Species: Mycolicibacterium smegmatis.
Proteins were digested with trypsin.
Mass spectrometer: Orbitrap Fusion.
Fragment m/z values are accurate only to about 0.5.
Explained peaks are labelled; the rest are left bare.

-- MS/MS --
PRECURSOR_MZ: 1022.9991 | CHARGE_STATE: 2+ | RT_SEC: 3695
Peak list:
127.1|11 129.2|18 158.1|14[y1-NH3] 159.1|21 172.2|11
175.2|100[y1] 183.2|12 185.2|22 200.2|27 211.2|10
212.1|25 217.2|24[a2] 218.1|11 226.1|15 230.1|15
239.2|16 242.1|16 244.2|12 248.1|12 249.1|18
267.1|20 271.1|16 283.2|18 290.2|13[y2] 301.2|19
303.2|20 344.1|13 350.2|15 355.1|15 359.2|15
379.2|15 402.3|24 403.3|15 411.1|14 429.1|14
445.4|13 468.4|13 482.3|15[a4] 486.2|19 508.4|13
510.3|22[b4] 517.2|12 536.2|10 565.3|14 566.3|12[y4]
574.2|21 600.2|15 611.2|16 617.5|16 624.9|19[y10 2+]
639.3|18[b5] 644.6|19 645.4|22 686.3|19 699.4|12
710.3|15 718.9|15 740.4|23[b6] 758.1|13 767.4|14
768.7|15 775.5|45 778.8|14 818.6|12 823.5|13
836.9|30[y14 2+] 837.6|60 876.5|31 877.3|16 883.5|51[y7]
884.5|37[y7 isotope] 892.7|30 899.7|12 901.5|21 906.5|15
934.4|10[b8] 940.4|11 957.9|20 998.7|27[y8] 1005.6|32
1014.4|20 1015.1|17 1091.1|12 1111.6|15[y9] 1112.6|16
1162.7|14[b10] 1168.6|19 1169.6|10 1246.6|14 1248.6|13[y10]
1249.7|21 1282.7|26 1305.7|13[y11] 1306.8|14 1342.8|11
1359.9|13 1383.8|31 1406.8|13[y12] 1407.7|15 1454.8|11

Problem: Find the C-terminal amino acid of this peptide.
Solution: Arginine, i.e. R.

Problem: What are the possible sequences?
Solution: MLQHETGHLDGFLYLDR - confident, 99%

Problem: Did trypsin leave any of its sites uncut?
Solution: Count: 0.

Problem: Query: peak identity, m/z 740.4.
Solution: At m/z 740.4 the ion is b6, which denotes the first 6 residues (MLQHET), charge 1+.

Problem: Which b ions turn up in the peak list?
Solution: b4, b5, b6, b8 and b10.